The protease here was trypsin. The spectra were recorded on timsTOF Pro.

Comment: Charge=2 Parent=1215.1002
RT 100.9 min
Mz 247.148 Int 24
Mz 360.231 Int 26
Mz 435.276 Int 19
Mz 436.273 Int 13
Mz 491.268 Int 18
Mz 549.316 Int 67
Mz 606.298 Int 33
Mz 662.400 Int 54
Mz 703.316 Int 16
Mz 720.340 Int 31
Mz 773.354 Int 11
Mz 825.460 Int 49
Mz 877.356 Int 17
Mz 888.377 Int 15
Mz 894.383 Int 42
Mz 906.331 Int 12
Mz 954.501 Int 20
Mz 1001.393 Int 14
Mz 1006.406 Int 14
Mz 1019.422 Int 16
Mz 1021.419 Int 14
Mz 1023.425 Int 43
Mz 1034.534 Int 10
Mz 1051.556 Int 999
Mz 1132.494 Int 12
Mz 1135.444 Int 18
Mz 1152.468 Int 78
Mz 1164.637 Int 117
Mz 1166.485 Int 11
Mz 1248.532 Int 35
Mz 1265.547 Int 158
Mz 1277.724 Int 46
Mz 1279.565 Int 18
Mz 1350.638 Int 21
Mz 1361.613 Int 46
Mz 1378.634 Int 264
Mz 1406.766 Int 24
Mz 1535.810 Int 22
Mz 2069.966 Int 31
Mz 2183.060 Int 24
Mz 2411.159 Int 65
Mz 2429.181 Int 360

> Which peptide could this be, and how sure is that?
1. VFIMDNC(pam)EELIPEYLNFIR (99%)

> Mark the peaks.
y8 1051.556 | prec 2429.181 | b11 1378.634 | b10 1265.547 | y9 1164.637 | b9 1152.468 | y4 549.316 | y5 662.400 | y6 825.460 | b11-NH3 1361.613 | y10 1277.724 | b8 1023.425 | b7 894.383 | b10-NH3 1248.532 | b5 606.298 | y16 2069.966 | b6 720.340 | b3 360.231 | y11 1406.766 | b2 247.148 | y17 2183.060 | y12 1535.810 | a11 1350.638 | y7 954.501 | y3 435.276 | b4 491.268 | b9-NH3 1135.444 | b7-NH3 877.356 | b6-NH3 703.316 | b8-NH3 1006.406 | y8-NH3 1034.534

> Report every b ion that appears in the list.
b2, b3, b4, b5, b6, b7, b8, b9, b10 and b11.

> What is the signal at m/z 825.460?
It is y6 at m/z 825.460: the last 6 residues (YLNFIR), charge 1+.